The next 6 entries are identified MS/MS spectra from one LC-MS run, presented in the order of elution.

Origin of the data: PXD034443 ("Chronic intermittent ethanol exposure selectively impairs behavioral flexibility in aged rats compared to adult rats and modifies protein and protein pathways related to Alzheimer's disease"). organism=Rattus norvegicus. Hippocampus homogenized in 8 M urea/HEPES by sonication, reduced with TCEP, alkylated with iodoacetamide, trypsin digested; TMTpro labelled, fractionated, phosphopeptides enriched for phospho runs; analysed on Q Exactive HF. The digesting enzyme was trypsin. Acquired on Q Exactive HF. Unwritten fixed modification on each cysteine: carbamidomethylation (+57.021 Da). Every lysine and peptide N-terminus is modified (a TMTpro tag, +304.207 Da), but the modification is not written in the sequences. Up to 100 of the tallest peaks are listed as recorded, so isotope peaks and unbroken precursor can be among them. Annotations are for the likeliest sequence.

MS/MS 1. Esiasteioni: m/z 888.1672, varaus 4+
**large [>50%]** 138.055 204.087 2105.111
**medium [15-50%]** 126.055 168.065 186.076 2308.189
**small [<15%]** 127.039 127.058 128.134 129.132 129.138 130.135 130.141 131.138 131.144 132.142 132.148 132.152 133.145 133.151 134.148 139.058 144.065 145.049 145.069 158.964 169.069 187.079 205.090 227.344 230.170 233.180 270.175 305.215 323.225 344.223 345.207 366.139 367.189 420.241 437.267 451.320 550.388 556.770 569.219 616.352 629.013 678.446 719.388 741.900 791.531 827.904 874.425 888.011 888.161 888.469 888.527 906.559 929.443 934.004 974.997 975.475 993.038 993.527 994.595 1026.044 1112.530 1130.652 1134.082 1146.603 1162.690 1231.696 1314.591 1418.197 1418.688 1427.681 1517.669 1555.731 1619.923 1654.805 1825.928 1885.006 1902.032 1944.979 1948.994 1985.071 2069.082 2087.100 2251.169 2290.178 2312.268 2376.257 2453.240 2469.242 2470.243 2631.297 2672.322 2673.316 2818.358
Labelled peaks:
m/z 451.32: y_1 +K
m/z 550.39: y_2 +V
m/z 678.45: y_3 +Q
m/z 791.53: y_4 +I
m/z 1130.65: y_7 +HSD
m/z 1231.70: y_8 +T
m/z 420.24: b_1 +D
m/z 138.06: HexNAc fragment oxonium
m/z 144.07: HexNAc fragment oxonium
m/z 168.07: HexNAc-2H2O oxonium
m/z 186.08: HexNAc-H2O oxonium
m/z 204.09: HexNAc oxonium
m/z 366.14: HexHexNAc oxonium
m/z 1902.03: Y0
m/z 2105.11: Y1
m/z 2251.17: Y1+Fuc
m/z 2308.19: Y2
m/z 2470.24: Y3
m/z 888.16: parent++++
m/z 305.22: cleaved tag
m/z 128.13: reporter ion
m/z 129.13: reporter ion
m/z 129.14: reporter ion
m/z 130.14: reporter ion
m/z 130.14: reporter ion
m/z 131.14: reporter ion
m/z 131.14: reporter ion
m/z 132.14: reporter ion
m/z 132.15: reporter ion
m/z 132.15: reporter ion
m/z 133.15: reporter ion
m/z 133.15: reporter ion
m/z 134.15: reporter ion
m/z 139.06: HexNAc fragment oxonium 13C
m/z 145.07: HexNAc fragment oxonium 13C
m/z 169.07: HexNAc-2H2O oxonium 13C
m/z 187.08: HexNAc-H2O oxonium 13C
m/z 205.09: HexNAc oxonium 13C
Proposed peptide: DN(HexNAc5Hex3Fuc1)HTHSDIQVK
Confidence in the match: 0.90
Mods: an N-glycan of composition HexNAc5Hex3Fuc1 on N2
Protein match: 5'-3' exonuclease PLD3 (Pld3, Q5FVH2)
Taxon: Rattus norvegicus

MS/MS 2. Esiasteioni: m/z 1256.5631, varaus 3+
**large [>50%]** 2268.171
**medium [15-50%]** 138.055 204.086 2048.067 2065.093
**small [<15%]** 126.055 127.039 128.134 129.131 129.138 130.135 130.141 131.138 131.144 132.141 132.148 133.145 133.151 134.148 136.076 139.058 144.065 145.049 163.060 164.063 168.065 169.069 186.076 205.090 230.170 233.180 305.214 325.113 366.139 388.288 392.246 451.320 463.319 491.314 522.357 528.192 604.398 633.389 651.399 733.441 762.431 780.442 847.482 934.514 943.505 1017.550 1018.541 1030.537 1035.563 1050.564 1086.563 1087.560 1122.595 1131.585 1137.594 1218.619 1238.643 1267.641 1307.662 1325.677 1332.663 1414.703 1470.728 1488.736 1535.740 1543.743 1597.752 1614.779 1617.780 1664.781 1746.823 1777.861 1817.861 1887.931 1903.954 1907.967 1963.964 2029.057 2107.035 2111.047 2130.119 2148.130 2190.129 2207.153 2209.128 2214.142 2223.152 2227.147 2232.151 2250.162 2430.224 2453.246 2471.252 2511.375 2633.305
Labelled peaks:
m/z 451.32: y_1 +K
m/z 522.36: y_2 +A
m/z 651.40: y_3 +E
m/z 780.44: y_4 +E
m/z 943.51: y_5 +Y
m/z 1030.54: y_6 +S
m/z 1131.59: y_7 +T
m/z 1218.62: y_8 +S
m/z 392.25: b_1 +S
m/z 491.31: b_2 +V
m/z 604.40: b_3 +L
m/z 733.44: b_4 +E
m/z 847.48: b_5 +N
m/z 934.51: b_6 +S
m/z 1414.70: b_10
m/z 1543.74: b_11 +E
m/z 633.39: y_3-H2O
m/z 762.43: y_4-H2O
m/z 138.06: HexNAc fragment oxonium
m/z 144.07: HexNAc fragment oxonium
m/z 168.07: HexNAc-2H2O oxonium
m/z 186.08: HexNAc-H2O oxonium
m/z 204.09: HexNAc oxonium
m/z 366.14: HexHexNAc oxonium
m/z 2065.09: Y0
m/z 2268.17: Y1
m/z 2471.25: Y2
m/z 2633.31: Y3
m/z 305.21: cleaved tag
m/z 128.13: reporter ion
m/z 129.13: reporter ion
m/z 129.14: reporter ion
m/z 130.14: reporter ion
m/z 130.14: reporter ion
m/z 131.14: reporter ion
m/z 131.14: reporter ion
m/z 132.14: reporter ion
m/z 132.15: reporter ion
m/z 133.15: reporter ion
m/z 133.15: reporter ion
m/z 134.15: reporter ion
m/z 139.06: HexNAc fragment oxonium 13C
m/z 169.07: HexNAc-2H2O oxonium 13C
m/z 205.09: HexNAc oxonium 13C
Proposed peptide: SVLEN(HexNAc2Hex8)STSYEEAK
Confidence in the match: 0.90
Mods: an N-glycan of composition HexNAc2Hex8 on N5
Protein match: Acid ceramidase (Asah1, Q6P7S1)
Taxon: Rattus norvegicus

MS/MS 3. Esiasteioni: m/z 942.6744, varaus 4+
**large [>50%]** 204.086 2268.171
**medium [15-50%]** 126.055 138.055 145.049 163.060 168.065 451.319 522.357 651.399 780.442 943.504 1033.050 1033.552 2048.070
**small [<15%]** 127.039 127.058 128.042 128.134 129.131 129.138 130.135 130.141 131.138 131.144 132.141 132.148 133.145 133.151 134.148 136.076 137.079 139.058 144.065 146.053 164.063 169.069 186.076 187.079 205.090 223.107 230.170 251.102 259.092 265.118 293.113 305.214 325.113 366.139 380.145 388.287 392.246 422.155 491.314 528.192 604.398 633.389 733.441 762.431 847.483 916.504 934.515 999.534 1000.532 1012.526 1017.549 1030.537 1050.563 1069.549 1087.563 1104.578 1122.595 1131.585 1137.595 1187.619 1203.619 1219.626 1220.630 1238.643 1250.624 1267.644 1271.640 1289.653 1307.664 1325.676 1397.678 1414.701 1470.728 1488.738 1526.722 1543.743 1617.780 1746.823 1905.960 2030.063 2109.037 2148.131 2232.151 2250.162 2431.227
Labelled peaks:
m/z 451.32: y_1 +K
m/z 522.36: y_2 +A
m/z 651.40: y_3 +E
m/z 780.44: y_4 +E
m/z 1030.54: y_6 +SY
m/z 1131.59: y_7 +T
m/z 392.25: b_1 +S
m/z 491.31: b_2 +V
m/z 604.40: b_3 +L
m/z 733.44: b_4 +E
m/z 847.48: b_5 +N
m/z 934.52: b_6 +S
m/z 1122.60: b_8 +TS
m/z 1414.70: b_10 +YE
m/z 1543.74: b_11 +E
m/z 633.39: y_3-H2O
m/z 762.43: y_4-H2O
m/z 1012.53: y_6-H2O
m/z 916.50: b_6-H2O
m/z 1017.55: b_7-H2O
m/z 1104.58: b_8-H2O
m/z 1267.64: b_9-H2O
m/z 1397.68: b_10-NH3
m/z 1526.72: b_11-NH3
m/z 138.06: HexNAc fragment oxonium
m/z 144.07: HexNAc fragment oxonium
m/z 168.07: HexNAc-2H2O oxonium
m/z 186.08: HexNAc-H2O oxonium
m/z 204.09: HexNAc oxonium
m/z 366.14: HexHexNAc oxonium
m/z 528.19: Hex2HexNAc oxonium
m/z 1033.05: Y0++
m/z 2268.17: Y1
m/z 223.11: int. SY-CO
m/z 251.10: int. SY
m/z 259.09: int. EE
m/z 265.12: int. YE-CO
m/z 293.11: int. YE
m/z 380.15: int. SYE
m/z 422.16: int. YEE
m/z 136.08: Y immonium
m/z 305.21: cleaved tag
m/z 128.13: reporter ion
m/z 129.13: reporter ion
m/z 129.14: reporter ion
m/z 130.14: reporter ion
m/z 130.14: reporter ion
m/z 131.14: reporter ion
m/z 131.14: reporter ion
m/z 132.14: reporter ion
m/z 132.15: reporter ion
m/z 133.15: reporter ion
m/z 133.15: reporter ion
m/z 134.15: reporter ion
m/z 137.08: Y immonium 13C
m/z 139.06: HexNAc fragment oxonium 13C
m/z 169.07: HexNAc-2H2O oxonium 13C
m/z 187.08: HexNAc-H2O oxonium 13C
m/z 205.09: HexNAc oxonium 13C
m/z 1033.55: Y0++ 13C
Proposed peptide: SVLEN(HexNAc2Hex8)STSYEEAK
Confidence in the match: 0.90
Mods: an N-glycan of composition HexNAc2Hex8 on N5
Protein match: Acid ceramidase (Asah1, Q6P7S1)
Taxon: Rattus norvegicus

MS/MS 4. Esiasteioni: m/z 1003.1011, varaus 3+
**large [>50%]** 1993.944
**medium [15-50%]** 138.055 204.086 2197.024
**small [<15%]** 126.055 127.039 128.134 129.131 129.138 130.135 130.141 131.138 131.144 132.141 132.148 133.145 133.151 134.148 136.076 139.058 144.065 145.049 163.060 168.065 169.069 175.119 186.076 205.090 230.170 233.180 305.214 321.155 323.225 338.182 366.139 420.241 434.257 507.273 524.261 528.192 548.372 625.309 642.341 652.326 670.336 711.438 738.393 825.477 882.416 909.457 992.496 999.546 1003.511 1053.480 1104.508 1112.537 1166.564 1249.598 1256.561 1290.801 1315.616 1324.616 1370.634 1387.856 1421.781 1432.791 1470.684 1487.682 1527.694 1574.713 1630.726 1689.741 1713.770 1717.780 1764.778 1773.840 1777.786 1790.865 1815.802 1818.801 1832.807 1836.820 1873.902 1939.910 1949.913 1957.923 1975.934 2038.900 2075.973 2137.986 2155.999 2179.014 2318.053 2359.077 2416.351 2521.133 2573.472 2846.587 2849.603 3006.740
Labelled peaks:
m/z 175.12: y_1 +R
m/z 338.18: y_2 +Y
m/z 524.26: y_3 +W
m/z 625.31: y_4 +T
m/z 420.24: b_1 +D
m/z 507.27: b_2 +S
m/z 670.34: b_3 +Y
m/z 882.42: b_5 +PD
m/z 642.34: a_3
m/z 138.06: HexNAc fragment oxonium
m/z 144.07: HexNAc fragment oxonium
m/z 168.07: HexNAc-2H2O oxonium
m/z 186.08: HexNAc-H2O oxonium
m/z 204.09: HexNAc oxonium
m/z 366.14: HexHexNAc oxonium
m/z 1790.87: Y0
m/z 1993.94: Y1
m/z 2197.02: Y2
m/z 2359.08: Y3
m/z 2521.13: Y4
m/z 305.21: cleaved tag
m/z 128.13: reporter ion
m/z 129.13: reporter ion
m/z 129.14: reporter ion
m/z 130.14: reporter ion
m/z 130.14: reporter ion
m/z 131.14: reporter ion
m/z 131.14: reporter ion
m/z 132.14: reporter ion
m/z 132.15: reporter ion
m/z 133.15: reporter ion
m/z 133.15: reporter ion
m/z 134.15: reporter ion
m/z 139.06: HexNAc fragment oxonium 13C
m/z 169.07: HexNAc-2H2O oxonium 13C
m/z 205.09: HexNAc oxonium 13C
Proposed peptide: DSYPDGN(HexNAc2Hex5)ITWYR
Confidence in the match: 0.90
Mods: an N-glycan of composition HexNAc2Hex5 on N7
Protein match: CD166 antigen (Alcam, O35112)
Taxon: Rattus norvegicus

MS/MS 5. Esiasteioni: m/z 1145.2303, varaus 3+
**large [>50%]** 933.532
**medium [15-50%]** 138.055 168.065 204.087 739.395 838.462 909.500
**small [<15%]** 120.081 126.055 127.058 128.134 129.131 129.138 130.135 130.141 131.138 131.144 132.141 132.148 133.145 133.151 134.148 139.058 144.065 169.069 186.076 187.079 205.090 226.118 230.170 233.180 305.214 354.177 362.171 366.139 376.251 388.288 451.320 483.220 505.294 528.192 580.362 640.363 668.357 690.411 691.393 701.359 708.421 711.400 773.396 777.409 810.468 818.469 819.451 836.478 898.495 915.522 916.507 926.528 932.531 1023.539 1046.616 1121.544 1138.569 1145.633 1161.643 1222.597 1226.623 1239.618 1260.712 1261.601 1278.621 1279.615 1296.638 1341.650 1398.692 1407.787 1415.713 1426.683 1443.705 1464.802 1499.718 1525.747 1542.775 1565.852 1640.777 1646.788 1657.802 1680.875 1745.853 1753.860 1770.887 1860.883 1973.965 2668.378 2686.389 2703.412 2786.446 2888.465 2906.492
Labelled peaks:
m/z 451.32: y_1 +K
m/z 580.36: y_2 +E
m/z 708.42: y_3 +Q
m/z 836.48: y_4 +Q
m/z 933.53: y_5 +P
m/z 1046.62: y_6 +I
m/z 1161.64: y_7 +D
m/z 1260.71: y_8 +V
m/z 1407.79: y_9 +F
m/z 1464.80: y_10 +G
m/z 1565.85: y_11 +T
m/z 1680.88: y_12 +D
m/z 376.25: b_1 +A
m/z 505.29: b_2 +E
m/z 668.36: b_3 +Y
m/z 739.40: b_4 +A
m/z 838.46: b_5 +V
m/z 909.50: b_6 +A
m/z 1023.54: b_7 +N
m/z 1138.57: b_8 +D
m/z 1239.62: b_9 +T
m/z 1296.64: b_10 +G
m/z 1443.71: b_11 +F
m/z 1542.78: b_12 +V
m/z 1657.80: b_13 +D
m/z 1770.89: b_14 +I
m/z 690.41: y_3-H2O
m/z 691.39: y_3-NH3
m/z 818.47: y_4-H2O
m/z 819.45: y_4-NH3
m/z 915.52: y_5-H2O
m/z 916.51: y_5-NH3
m/z 1222.60: b_9-NH3
m/z 1278.62: b_10-H2O
m/z 1426.68: b_11-NH3
m/z 1525.75: b_12-NH3
m/z 1640.78: b_13-NH3
m/z 1753.86: b_14-NH3
m/z 640.36: a_3
m/z 711.40: a_4
m/z 810.47: a_5
m/z 1415.71: a_11
m/z 138.06: HexNAc fragment oxonium
m/z 144.07: HexNAc fragment oxonium
m/z 168.07: HexNAc-2H2O oxonium
m/z 186.08: HexNAc-H2O oxonium
m/z 204.09: HexNAc oxonium
m/z 366.14: HexHexNAc oxonium
m/z 528.19: Hex2HexNAc oxonium
m/z 2703.41: Y0
m/z 2906.49: Y1
m/z 226.12: int. PQ
m/z 354.18: int. PQQ
m/z 362.17: int. FVD
m/z 483.22: int. PQQE
m/z 120.08: F immonium
m/z 305.21: cleaved tag
m/z 128.13: reporter ion
m/z 129.13: reporter ion
m/z 129.14: reporter ion
m/z 130.14: reporter ion
m/z 130.14: reporter ion
m/z 131.14: reporter ion
m/z 131.14: reporter ion
m/z 132.14: reporter ion
m/z 132.15: reporter ion
m/z 133.15: reporter ion
m/z 133.15: reporter ion
m/z 134.15: reporter ion
m/z 139.06: HexNAc fragment oxonium 13C
m/z 169.07: HexNAc-2H2O oxonium 13C
m/z 187.08: HexNAc-H2O oxonium 13C
m/z 205.09: HexNAc oxonium 13C
m/z 1279.62: b_10-H2O 13C
Proposed peptide: AEYAVAN(HexNAc2Hex2)DTGFVDIPQQEK
Confidence in the match: 0.90
Mods: an N-glycan of composition HexNAc2Hex2 on N7
Protein match: Procathepsin L (Ctsl, P07154)
Taxon: Rattus norvegicus

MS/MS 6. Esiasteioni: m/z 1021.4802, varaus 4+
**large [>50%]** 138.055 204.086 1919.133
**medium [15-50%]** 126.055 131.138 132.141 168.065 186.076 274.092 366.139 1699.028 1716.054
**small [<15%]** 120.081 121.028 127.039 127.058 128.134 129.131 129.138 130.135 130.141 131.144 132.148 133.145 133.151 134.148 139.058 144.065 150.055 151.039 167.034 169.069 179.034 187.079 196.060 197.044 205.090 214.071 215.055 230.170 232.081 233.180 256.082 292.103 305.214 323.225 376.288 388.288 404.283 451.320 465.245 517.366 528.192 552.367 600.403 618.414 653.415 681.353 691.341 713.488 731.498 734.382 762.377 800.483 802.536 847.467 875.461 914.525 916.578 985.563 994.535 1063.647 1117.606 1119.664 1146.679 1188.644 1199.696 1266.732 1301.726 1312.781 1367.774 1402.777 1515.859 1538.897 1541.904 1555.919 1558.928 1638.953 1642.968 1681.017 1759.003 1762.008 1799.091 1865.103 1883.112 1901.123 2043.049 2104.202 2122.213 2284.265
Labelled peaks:
m/z 451.32: y_1 +K
m/z 552.37: y_2 +T
m/z 653.42: y_3 +T
m/z 800.48: y_4 +F
m/z 914.53: y_5 +N
m/z 985.56: y_6 +A
m/z 1199.70: y_8 +TL
m/z 1312.78: y_9 +L
m/z 404.28: b_1 +V
m/z 517.37: b_2 +L
m/z 618.41: b_3 +T
m/z 731.50: b_4 +L
m/z 802.54: b_5 +A
m/z 916.58: b_6 +N
m/z 1063.65: b_7 +F
m/z 600.40: b_3-H2O
m/z 713.49: b_4-H2O
m/z 1146.68: b_8-H2O
m/z 376.29: a_1
m/z 138.06: HexNAc fragment oxonium
m/z 144.07: HexNAc fragment oxonium
m/z 168.07: HexNAc-2H2O oxonium
m/z 186.08: HexNAc-H2O oxonium
m/z 204.09: HexNAc oxonium
m/z 274.09: NeuAc-H2O oxonium
m/z 292.10: NeuAc oxonium
m/z 366.14: HexHexNAc oxonium
m/z 528.19: Hex2HexNAc oxonium
m/z 1716.05: Y0
m/z 1919.13: Y1
m/z 2122.21: Y2
m/z 2284.27: Y3
m/z 120.08: F immonium
m/z 305.21: cleaved tag
m/z 128.13: reporter ion
m/z 129.13: reporter ion
m/z 129.14: reporter ion
m/z 130.14: reporter ion
m/z 130.14: reporter ion
m/z 131.14: reporter ion
m/z 131.14: reporter ion
m/z 132.14: reporter ion
m/z 132.15: reporter ion
m/z 133.15: reporter ion
m/z 133.15: reporter ion
m/z 134.15: reporter ion
m/z 139.06: HexNAc fragment oxonium 13C
m/z 169.07: HexNAc-2H2O oxonium 13C
m/z 187.08: HexNAc-H2O oxonium 13C
m/z 205.09: HexNAc oxonium 13C
Proposed peptide: VLTLAN(HexNAc4Hex6NeuAc2)FTTK
Confidence in the match: 0.90
Mods: an N-glycan of composition HexNAc4Hex6NeuAc2 on N6
Protein match: Thy-1 membrane glycoprotein (Thy1, P01830)
Taxon: Rattus norvegicus